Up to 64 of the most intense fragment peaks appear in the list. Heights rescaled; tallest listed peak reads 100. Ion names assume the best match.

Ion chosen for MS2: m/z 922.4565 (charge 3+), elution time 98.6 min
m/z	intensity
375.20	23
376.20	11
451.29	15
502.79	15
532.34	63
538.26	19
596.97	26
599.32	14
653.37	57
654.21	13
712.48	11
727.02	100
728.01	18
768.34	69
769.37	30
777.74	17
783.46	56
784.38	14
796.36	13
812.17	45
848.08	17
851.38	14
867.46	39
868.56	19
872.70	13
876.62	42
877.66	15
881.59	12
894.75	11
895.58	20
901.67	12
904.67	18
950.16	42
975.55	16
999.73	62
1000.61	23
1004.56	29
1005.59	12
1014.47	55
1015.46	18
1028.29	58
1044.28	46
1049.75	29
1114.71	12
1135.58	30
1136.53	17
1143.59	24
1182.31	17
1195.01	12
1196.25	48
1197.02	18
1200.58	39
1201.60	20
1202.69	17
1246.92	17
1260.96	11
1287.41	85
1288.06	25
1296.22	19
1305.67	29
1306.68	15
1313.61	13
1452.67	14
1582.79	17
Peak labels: 375.20 y3+; 538.26 y4+; 653.37 y5+; 768.34 y6+; 867.46 y7+; 1014.47 y8+; 1143.59 y9+; 1200.58 y10+; 1313.61 y11+; 881.59 y15++; 532.34 b3+; 1004.56 b7+; 502.79 b7++; 1135.58 b8+; 596.97 b9++; 1305.67 b10+; 1452.67 b11+; 727.02 b11++; 783.46 b12++; 812.17 b13++; 876.62 b14++; 950.16 b15++; 999.73 b16++; 1114.71 b18++; 1196.25 b19++; 1246.92 b20++; 1296.22 b21++; 1287.41 b21-H2O++; 654.21 y5+ iso1; 769.37 y6+ iso1; 868.56 y7+ iso1; 1005.59 b7+ iso1; 1015.46 y8+ iso1; 1136.53 b8+ iso1; 1201.60 y10+ iso1; 1306.68 b10+ iso1
Proposed peptide: (+304.21)-AGVPM(+15.99)EVMGLM(+15.99)LGEFVDDYTVR
Est. probability: 95%
Competing matches: none close
Modified residues: a TMTpro tag on the N-terminus, oxidation on M5 and oxidation on M11 | Share of listed intensity explained: 70% | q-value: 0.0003 | From protein: 26S proteasome non-ATPase regulatory subunit 14 (PSMD14, O00487) | Residues: 47-68 | Measured neutral mass: 2764.348 Da

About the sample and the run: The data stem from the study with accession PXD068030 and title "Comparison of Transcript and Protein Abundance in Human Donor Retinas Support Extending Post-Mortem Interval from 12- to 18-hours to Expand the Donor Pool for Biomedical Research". Species of origin: Homo sapiens. Sample details: material: retina (macular punch inferior to fovea); mixed in multiplex: post-mortem interval 12 h and 18 h, 7 donors; fraction: high pH fraction 25% acetonitrile. The digest was prepared with trypsin. Setup: Orbitrap Eclipse, CID. Low-resolution MS/MS; allow 0.5 m/z on fragment masses.